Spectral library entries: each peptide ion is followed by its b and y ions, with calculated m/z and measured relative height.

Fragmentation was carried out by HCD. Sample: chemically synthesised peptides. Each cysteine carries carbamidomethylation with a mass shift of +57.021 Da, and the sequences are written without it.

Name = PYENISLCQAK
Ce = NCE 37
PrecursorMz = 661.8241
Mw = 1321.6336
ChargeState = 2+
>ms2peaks
147.11:19 [y1]
218.15:30 [y2]
261.12:99 [b2]
346.21:28 [y3]
390.17:52 [b3]
504.21:45 [b4]
506.24:100 [y4]
617.29:14 [b5]
619.32:40 [y5]
704.33:6 [b6]
706.36:100 [y6]
817.41:2 [b7]
819.44:28 [y7]
933.48:33 [y8]
1062.52:36 [y9]
1225.59:20 [y10]

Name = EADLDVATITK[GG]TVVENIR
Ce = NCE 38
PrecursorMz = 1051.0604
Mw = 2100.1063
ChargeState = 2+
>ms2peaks
175.12:20 [y1]
201.09:12 [b2]
288.20:10 [y2]
316.11:42 [b3]
402.25:27 [y3]
531.29:25 [y4]
544.22:30 [b5]
630.36:27 [y5]
643.29:12 [b6]
729.43:23 [y6]
830.47:46 [y7]
1072.61:30 [y8]
1173.66:100 [y9]
1286.74:57 [y10]
1387.79:79 [y11]
1458.83:91 [y12]
1557.90:22 [y13]
1672.92:20 [y14]

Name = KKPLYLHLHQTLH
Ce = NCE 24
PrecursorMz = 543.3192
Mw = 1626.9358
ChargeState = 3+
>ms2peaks
129.10:23 [b2²⁺]
156.08:16 [y1]
257.20:16 [b2]
269.16:1 [y2]
318.17:1 [y5²⁺]
374.71:2 [y6²⁺]
440.77:3 [b7²⁺]
443.24:2 [y7²⁺]
497.32:4 [b8²⁺]
498.27:2 [y4]
565.85:1 [b9²⁺]
581.31:2 [y9²⁺]
635.33:4 [y5]
637.85:1 [y10²⁺]
680.40:1 [b11²⁺]
686.38:100 [y11²⁺]
736.94:10 [b12²⁺]
748.41:2 [y6]
750.43:13 [y12²⁺]
885.47:2 [y7]

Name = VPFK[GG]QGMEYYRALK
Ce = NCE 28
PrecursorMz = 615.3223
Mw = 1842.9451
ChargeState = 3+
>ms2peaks
147.11:18 [y1]
197.13:10 [b2]
260.20:3 [y2]
344.20:3 [b3]
407.23:10 [y6²⁺]
471.76:5 [y7²⁺]
487.34:3 [y4]
537.28:3 [y8²⁺]
565.79:8 [y9²⁺]
586.33:5 [b4]
597.78:3 [b9²⁺]
629.82:13 [y10²⁺]
650.40:15 [y5]
714.39:5 [b5]
750.89:28 [y11²⁺]
771.41:3 [b6]
792.89:5 [b12²⁺]
813.46:23 [y6]
824.42:67 [y12²⁺]
849.43:18 [b13²⁺]
872.95:100 [y13²⁺]
902.46:3 [b7]
942.50:21 [y7]
1031.50:5 [b8]
1130.57:8 [y9]
1258.62:5 [y10]

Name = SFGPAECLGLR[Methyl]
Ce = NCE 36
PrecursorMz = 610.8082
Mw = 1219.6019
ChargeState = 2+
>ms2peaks
189.13:24 [y1]
235.11:28 [b2]
292.13:14 [b3]
302.22:5 [y2]
359.24:39 [y3]
465.25:58 [y8²⁺]
472.32:31 [y4]
493.76:10 [y9²⁺]
632.35:91 [y5]
761.40:92 [y6]
832.43:100 [y7]
929.49:46 [y8]
986.51:91 [y9]

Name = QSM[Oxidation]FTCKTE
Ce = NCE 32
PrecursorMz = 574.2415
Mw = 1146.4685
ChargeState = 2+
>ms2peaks
148.06:48 [y1]
216.10:24 [b2]
249.11:81 [y2]
363.13:16 [b3]
377.20:64 [y3]
537.23:86 [y4]
638.28:100 [y5]
785.35:76 [y6]
932.39:22 [y7]
1019.42:22 [y8]

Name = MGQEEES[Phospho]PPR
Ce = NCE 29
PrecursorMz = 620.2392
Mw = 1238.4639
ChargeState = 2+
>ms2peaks
175.12:20 [y1]
189.07:16 [b2]
272.17:8 [y2]
317.13:34 [b3]
369.22:100 [y3]
446.17:15 [b4]
526.21:8 [y8²⁺]
536.22:26 [y4]
554.72:10 [y9²⁺]
575.21:7 [b5]
665.27:23 [y5]
794.31:32 [y6]
923.35:49 [y7]
1108.43:32 [y9]

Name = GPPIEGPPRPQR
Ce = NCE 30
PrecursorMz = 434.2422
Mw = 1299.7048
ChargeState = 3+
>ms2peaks
155.08:10 [b2]
175.12:3 [y1]
252.13:1 [b3]
375.72:1 [y6²⁺]
400.23:2 [y3]
404.23:15 [y7²⁺]
468.75:6 [y8²⁺]
525.30:10 [y9²⁺]
573.82:100 [y10²⁺]

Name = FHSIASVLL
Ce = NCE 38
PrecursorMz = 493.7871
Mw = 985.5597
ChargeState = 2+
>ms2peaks
132.10:61 [y1]
245.19:37 [y2]
285.13:100 [b2]
372.17:56 [b3]
485.25:14 [b4]
556.29:32 [b5]
643.32:32 [b6]
742.39:13 [b7]

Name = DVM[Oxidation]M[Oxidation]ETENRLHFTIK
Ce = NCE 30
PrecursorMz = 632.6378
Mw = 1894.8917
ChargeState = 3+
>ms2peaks
147.11:100 [y1]
215.10:84 [b2]
260.20:36 [y2]
361.24:28 [y3]
362.14:40 [b3]
508.31:24 [y4]
509.17:4 [b4]
514.80:28 [y8²⁺]
579.32:12 [y9²⁺]
629.85:52 [y10²⁺]
645.37:16 [y5]
694.37:64 [y11²⁺]
767.89:88 [y12²⁺]
841.41:76 [y13²⁺]